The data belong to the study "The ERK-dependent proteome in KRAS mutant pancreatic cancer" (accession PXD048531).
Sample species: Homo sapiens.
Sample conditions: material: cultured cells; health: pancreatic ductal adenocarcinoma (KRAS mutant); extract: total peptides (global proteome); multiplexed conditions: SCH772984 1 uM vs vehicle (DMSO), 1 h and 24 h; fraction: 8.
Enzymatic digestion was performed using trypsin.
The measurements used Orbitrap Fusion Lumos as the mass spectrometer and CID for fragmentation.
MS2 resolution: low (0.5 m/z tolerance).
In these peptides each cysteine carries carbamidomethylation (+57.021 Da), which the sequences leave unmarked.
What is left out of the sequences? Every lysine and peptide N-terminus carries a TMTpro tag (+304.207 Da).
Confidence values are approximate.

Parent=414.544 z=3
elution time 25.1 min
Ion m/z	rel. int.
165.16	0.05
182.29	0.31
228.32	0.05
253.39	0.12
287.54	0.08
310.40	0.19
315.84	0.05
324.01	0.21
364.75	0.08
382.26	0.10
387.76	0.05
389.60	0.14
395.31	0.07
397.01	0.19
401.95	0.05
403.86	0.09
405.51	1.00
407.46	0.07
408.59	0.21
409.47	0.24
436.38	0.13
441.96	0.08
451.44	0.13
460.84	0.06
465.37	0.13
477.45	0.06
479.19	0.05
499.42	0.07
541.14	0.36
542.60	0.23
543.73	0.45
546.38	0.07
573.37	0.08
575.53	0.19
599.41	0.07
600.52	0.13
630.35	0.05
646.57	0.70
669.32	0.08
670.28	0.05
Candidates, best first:
1) CFGHNFR, 90%
PTMs: only the fixed ones; Chemical formula: C49[13C]7H81N15[15N]2O13S; Calculated mass: 1240.6096 Da; Protein match: Transmembrane protein 62 (TMEM62, Q0P6H9); Neutral mass: 1240.610 Da
Ions assigned: y4++ = 287.54; y5++ = 315.84; y6++ = 389.60; b4++ = 403.86; prec-H2O+++ = 408.59; y3+ = 436.38; b5++ = 460.84; b1+ = 465.37; y4+ = 573.37; y5+ = 630.35; b3+ = 669.32